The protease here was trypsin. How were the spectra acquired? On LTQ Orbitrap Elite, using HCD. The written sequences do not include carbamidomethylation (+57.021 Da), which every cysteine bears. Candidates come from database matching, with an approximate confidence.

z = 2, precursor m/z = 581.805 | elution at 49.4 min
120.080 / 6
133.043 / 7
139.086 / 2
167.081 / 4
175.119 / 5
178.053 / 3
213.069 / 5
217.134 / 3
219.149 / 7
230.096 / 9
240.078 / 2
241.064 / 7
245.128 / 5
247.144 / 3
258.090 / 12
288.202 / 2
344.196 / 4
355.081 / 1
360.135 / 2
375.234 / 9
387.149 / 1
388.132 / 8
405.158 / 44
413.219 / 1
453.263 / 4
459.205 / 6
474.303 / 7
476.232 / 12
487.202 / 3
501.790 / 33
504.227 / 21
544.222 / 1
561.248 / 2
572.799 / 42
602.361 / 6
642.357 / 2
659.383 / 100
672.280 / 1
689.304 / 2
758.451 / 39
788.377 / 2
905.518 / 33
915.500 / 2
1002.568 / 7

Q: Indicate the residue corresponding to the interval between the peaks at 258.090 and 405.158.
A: It works out to 147.068, which fits phenylalanine (F) (residue mass 147.068).

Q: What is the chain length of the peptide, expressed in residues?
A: 10 residues long.

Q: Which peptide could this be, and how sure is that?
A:
1. CPFVGQVSIR (prob. 99%)

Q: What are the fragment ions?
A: 175.119 = y1, 288.202 = y2, 375.234 = y3, 474.303 = y4, 602.361 = y5, 659.383 = y6, 758.451 = y7, 905.518 = y8, 453.263 = y8++, 1002.568 = y9, 501.790 = y9++, 258.090 = b2, 405.158 = b3, 504.227 = b4, 561.248 = b5, 689.304 = b6, 788.377 = b7, 642.357 = y6-NH3, 240.078 = b2-H2O, 387.149 = b3-H2O, 672.280 = b6-NH3, 133.043 = a1, 230.096 = a2, 476.232 = a4, 572.799 = p-H2O++, 217.134 = internal PF-CO, 219.149 = internal FV-CO, 245.128 = internal PF, 247.144 = internal FV, 344.196 = internal PFV, 120.080 = F immonium

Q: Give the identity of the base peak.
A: The ion at m/z 659.383 is y6, corresponding to the last 6 residues (GQVSIR), charge 1+.

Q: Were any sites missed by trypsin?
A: Zero missed sites.

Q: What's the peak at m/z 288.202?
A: The signal at m/z 288.202 is annotated y2: the last 2 residues (IR), charge 1+.

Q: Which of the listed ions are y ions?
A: y1, y2, y3, y4, y5, y6, y7, y8 and y9.